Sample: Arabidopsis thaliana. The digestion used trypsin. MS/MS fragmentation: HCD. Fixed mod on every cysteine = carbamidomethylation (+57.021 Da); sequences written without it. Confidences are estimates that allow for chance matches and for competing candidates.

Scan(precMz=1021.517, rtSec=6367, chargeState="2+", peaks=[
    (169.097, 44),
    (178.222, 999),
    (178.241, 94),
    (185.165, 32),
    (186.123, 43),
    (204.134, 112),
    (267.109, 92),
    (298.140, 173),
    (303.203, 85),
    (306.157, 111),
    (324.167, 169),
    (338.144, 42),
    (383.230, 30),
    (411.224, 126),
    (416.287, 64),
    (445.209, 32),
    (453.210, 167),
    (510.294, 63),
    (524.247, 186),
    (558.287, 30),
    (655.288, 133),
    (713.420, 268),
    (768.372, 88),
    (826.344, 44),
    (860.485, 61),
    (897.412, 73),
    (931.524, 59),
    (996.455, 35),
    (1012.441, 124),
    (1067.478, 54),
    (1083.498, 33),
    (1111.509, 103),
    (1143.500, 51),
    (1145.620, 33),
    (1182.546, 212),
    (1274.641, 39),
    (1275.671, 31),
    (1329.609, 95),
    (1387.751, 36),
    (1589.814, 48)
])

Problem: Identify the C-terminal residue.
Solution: Lysine, written K.

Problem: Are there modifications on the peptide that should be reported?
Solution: No, nothing to report.

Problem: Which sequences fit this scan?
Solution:
1. SVHEAMLEDVAFPAEIVGK: secure, 99%

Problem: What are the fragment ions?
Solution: 204.134 = y2 +GK; 303.203 = y3 +V; 416.287 = y4 +I; 713.420 = y7 +PAE; 860.485 = y8 +F; 931.524 = y9 +A; 1145.620 = y11 +DV; 1387.751 = y13 +LE; 1589.814 = y15 +AM; 324.167 = b3 +SVH; 453.210 = b4 +E; 524.247 = b5 +A; 655.288 = b6 +M; 768.372 = b7 +L; 897.412 = b8 +E; 1012.441 = b9 +D; 1111.509 = b10 +V; 1182.546 = b11 +A; 1329.609 = b12 +F; 186.123 = y2-H2O; 169.097 = b2-H2O; 306.157 = b3-H2O; 267.109 = internal HE; 298.140 = internal PAE; 338.144 = internal HEA; 411.224 = internal PAEI; 445.209 = internal EAML; 510.294 = internal PAEIV

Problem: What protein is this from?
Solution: Small ribosomal subunit protein eS7x (RPS7C, Q8LD03), residues 121 to 139; the same sequence is also encoded elsewhere (other genes: 1).

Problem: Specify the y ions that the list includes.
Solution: y2, y3, y4, y7, y8, y9, y11, y13 and y15.

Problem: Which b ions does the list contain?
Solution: b3, b4, b5, b6, b7, b8, b9, b10, b11 and b12.